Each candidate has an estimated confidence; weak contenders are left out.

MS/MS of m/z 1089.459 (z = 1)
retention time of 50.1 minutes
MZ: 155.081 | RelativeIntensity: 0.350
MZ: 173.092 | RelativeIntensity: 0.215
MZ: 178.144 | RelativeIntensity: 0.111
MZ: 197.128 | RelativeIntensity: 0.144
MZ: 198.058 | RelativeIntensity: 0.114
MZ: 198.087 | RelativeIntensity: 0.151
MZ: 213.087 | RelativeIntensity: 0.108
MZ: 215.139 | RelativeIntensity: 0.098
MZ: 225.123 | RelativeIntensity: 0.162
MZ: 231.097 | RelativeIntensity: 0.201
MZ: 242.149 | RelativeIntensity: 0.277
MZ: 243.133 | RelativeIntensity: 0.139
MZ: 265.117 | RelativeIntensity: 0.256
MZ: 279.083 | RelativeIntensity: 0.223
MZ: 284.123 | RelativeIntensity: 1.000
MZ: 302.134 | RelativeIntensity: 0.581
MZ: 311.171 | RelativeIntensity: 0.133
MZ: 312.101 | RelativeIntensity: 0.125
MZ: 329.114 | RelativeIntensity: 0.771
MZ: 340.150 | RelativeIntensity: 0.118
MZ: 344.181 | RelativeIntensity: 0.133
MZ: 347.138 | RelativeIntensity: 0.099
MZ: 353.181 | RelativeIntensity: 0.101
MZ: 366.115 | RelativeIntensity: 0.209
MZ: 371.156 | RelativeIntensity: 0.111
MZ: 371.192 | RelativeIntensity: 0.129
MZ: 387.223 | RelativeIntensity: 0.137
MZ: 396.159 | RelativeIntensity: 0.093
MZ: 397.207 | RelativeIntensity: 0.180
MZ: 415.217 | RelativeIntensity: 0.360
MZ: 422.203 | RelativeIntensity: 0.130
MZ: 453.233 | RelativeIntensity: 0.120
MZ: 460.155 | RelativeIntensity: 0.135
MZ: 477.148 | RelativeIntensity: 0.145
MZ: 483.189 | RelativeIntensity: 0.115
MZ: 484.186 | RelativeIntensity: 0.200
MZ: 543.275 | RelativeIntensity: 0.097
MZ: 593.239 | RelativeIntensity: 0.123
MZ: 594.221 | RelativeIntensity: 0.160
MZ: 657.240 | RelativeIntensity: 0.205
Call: ATELQSMM(+15.99)Y, highly likely, 95%
Modifications: oxidation on M8; Chemical formula: C45H72N10O17S2; Share of listed intensity explained: 46%; Bond coverage: 6 of 8; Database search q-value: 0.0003; Protein match: Transcription initiation protein SPT3 homolog (SUPT3H, O75486); Observed mass: 1088.452 Da; Order not fixed by the main ion series: A1-T2, M8-Y9
Marked peaks:
173.09  b2+
265.12  y2-CH4SO+
302.13  b3+
329.11  y2+
344.18  internal TEL
347.14  internal QSM
353.18  internal ELQ-H2O
366.12  internal SMM(+15.99)
371.19  internal ELQ
387.22  a4+
396.16  y3-CH4SO+
397.21  b4-H2O+
415.22  b4+
460.16  y3+
483.19  y4-CH4SO+
543.28  b5+
657.24  y5-H2O+

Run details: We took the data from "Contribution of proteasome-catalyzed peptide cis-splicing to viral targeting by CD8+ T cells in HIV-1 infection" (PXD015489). The sample was prepared from Homo sapiens. The study asks whether proteasome-catalyzed peptide cis-splicing generates HLA class I-bound HIV-1 epitopes on infected cells. HLA-I peptides were immunoprecipitated from HIV-1-infected and uninfected human cell lines (C8166 T cells and CD4.221 single HLA allele transfectants) and sequenced de novo by LC-MS/MS to find spliced viral peptides. Sample conditions: strain: C8166; material: T cell line cells; treatment: HIV-1 IIIB infection; extract: HLA class I-bound peptides (W6/32 immunoprecipitation). No protease was added before measurement. Spectrometer: Orbitrap Fusion Lumos.